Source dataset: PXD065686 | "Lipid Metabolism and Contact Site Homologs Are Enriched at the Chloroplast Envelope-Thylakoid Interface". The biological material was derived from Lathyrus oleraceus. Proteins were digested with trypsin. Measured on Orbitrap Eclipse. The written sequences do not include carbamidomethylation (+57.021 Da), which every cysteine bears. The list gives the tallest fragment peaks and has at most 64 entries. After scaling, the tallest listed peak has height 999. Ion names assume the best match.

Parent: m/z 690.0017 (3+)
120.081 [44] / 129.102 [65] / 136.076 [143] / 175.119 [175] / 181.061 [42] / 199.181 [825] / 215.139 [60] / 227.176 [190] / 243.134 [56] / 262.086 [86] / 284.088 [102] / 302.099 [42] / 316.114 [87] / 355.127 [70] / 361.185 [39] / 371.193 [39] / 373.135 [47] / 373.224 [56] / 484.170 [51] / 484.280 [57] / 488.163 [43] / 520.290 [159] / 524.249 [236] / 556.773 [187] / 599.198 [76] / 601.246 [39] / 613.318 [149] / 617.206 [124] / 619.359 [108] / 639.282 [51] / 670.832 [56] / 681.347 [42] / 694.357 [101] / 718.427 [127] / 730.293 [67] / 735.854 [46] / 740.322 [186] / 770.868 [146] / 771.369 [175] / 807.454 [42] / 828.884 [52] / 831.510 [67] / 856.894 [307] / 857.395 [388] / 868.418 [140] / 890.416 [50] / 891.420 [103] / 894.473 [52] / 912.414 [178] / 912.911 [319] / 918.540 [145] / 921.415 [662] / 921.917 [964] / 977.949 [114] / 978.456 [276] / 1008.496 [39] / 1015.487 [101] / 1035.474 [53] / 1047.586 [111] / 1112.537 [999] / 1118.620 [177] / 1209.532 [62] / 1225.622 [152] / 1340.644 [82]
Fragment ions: y1+ +R (175.12) | y3+ +AD (361.19) | y4+ +Y (524.25) | y6+ +TD (740.32) | y7+ +K (868.42) | y8+ +F (1015.49) | y9+ +P (1112.54) | y9++ (556.77) | y10+ +L (1225.62) | y10++ (613.32) | y11+ +D (1340.64) | y11++ (670.83) | y13++ +AE (770.87) | y15++ +GD (856.89) | y16++ +E (921.42) | y17++ +I (977.95) | b2+ +II (227.18) | y16-H2O++ (912.41) | a2+ (199.18) | int(IE-CO) (215.14) | int(IE) (243.13) | int(EGD-H2O) (284.09) | int(EGD) (302.10) | int(DAE) (316.11) | int(EGDA) (373.14) | int(PFK) (373.22) | imm F (120.08) | imm Y (136.08) | y13++ 13C (771.37) | y15++ 13C (857.40) | y16-H2O++ 13C (912.91) | y16++ 13C (921.92)
Possible identities:
#1 IIEGDAEDLPFKTDYADR - very strong
PTMs: none
Theoretical neutral mass: 2066.9797 Da
Error: +1.7 ppm
Explained intensity: 74%
Bond coverage: 13 of 17
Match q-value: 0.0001
From protein: MPBQ/MBSQ family SAM-binding methyltransferase profile domain-containing protein (KIW84_061622, A0A9D4W4Q2)
Location: 171-188
Taxon: Pisum sativum
Neutral mass: 2066.983 Da
Order taken from the database: G4-D5, A6-E7, T13-D14, A16-D17